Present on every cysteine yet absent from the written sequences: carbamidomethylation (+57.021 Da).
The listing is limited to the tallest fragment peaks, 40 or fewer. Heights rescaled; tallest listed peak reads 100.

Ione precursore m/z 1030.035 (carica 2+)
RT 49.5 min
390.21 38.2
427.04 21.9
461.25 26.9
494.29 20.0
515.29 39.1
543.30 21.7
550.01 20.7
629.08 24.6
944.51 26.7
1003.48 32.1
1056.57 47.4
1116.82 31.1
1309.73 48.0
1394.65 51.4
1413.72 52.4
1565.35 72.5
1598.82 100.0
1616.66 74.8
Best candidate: (fo)-TFLAGEENLLSNLNPAATR
Assignment confidence: 0.35
Observed mass: 2058.055 Da
Annotated peaks: 390.21 is b3; 461.25 is b4; 515.29 is y5; 1003.48 is b9; 1056.57 is y10; 1413.72 is b13-NH3; 1598.82 is y15

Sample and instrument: The sample originates from Arabidopsis thaliana. Experimental condition: material: rosette leaf, StrepTactin affinity eluate. Proteins were subjected to digestion with trypsin. MS instrument: Q Exactive.